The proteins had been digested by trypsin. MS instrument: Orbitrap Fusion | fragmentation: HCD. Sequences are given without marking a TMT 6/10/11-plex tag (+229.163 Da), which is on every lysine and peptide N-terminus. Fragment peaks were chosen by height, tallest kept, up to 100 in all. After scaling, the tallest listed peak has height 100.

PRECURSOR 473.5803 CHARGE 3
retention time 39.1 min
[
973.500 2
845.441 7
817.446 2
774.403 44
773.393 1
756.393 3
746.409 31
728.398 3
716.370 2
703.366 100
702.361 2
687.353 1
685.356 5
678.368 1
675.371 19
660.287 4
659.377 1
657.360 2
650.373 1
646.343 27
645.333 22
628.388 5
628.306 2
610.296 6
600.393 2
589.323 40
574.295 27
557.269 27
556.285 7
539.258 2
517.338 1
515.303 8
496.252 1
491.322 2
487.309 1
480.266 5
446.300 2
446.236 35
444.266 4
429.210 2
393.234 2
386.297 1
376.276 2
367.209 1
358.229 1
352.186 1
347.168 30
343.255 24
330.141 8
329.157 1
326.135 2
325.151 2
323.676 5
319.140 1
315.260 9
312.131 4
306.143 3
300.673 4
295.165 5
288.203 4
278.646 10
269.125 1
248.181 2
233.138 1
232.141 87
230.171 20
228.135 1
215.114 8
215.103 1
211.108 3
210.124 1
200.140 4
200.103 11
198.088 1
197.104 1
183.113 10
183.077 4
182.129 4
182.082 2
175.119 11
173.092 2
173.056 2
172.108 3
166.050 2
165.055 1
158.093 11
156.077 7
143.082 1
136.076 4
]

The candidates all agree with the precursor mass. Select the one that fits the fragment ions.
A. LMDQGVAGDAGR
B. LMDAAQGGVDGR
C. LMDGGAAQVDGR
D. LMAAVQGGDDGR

C = LMDGGAAQVDGR.

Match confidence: almost certain
Matched peaks: b5 at 703.366, y2 at 232.141, b6 at 774.403, b3 at 589.323, y4 at 446.236, a6 at 746.409, y3 at 347.168, b4 at 646.343, y5 at 574.295, y5-NH3 at 557.269, b1 at 343.255, y6 at 645.333, whole tag at 230.171, a5 at 675.371, AQ internal at 200.103, y1-NH3 at 158.093, y1 at 175.119, y5-H2O++ at 278.646, a1 at 315.260, y2-NH3 at 215.114, y3-NH3 at 330.141, y5-H2O at 556.285, b7 at 845.441, b5-H2O at 685.356, QV-CO internal at 200.140, AQ-CO internal at 172.108, b6-H2O at 756.393, y7 at 716.370, y4-NH3 at 429.210, a7 at 817.446, a2 at 446.300, b8 at 973.500, y6-NH3 at 628.306, DG internal at 173.056, AA internal at 143.082, y8 at 773.393, y3-H2O at 329.157, VD internal at 215.103, QV internal at 228.135